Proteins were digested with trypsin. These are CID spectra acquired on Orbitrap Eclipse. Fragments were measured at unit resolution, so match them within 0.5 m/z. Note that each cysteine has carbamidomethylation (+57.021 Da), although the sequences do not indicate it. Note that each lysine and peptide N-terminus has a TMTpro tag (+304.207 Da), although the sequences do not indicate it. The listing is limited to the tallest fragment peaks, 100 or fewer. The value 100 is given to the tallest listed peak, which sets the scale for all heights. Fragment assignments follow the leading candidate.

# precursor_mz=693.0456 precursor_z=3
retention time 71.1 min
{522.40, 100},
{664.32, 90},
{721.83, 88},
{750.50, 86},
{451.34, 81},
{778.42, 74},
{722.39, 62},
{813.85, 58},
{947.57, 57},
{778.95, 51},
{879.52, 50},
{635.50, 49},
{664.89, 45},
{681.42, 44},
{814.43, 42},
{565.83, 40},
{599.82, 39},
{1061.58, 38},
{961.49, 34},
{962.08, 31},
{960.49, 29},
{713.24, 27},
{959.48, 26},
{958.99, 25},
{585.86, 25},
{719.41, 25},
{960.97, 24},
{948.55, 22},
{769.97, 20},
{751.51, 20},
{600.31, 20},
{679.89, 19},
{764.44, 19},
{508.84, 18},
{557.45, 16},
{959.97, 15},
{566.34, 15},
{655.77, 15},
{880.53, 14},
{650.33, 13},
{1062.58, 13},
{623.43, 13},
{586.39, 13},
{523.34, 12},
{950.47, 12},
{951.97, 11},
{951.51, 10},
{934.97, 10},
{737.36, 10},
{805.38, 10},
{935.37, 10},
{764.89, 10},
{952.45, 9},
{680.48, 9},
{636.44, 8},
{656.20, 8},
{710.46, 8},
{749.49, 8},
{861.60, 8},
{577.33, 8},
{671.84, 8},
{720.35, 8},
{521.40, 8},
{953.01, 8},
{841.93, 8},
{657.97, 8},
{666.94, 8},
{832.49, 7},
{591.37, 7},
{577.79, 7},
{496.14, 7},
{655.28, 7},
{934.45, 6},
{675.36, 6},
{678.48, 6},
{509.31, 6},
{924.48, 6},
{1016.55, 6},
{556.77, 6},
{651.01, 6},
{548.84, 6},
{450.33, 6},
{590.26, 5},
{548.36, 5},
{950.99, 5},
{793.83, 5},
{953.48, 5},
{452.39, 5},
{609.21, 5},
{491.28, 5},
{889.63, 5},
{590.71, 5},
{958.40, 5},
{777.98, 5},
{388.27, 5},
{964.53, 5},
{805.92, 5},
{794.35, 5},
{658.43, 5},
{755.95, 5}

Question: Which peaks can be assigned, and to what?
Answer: 451.34 = y1 +K, 522.40 = y2 +A, 635.50 = y3 +L, 750.50 = y4 +D, 879.52 = y5 +E, 1016.55 = y6 +H, 508.84 = y6^2, 565.83 = y7^2 +N, 623.43 = y8^2 +D, 679.89 = y9^2 +I, 491.28 = b1 +W, 719.41 = b3 +VE, 832.49 = b4 +I, 947.57 = b5 +D, 1061.58 = b6 +N, 599.82 = b7^2 +H, 664.32 = b8^2 +E, 721.83 = b9^2 +D, 778.42 = b10^2 +L, 813.85 = b11^2 +A, 452.39 = y1 isotope, 523.34 = y2 isotope, 636.44 = y3 isotope, 720.35 = b3 isotope, 751.51 = y4 isotope, 880.53 = y5 isotope, 948.55 = b5 isotope, 1062.58 = b6 isotope

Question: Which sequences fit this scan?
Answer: WVEIDNHEDLAK (99%)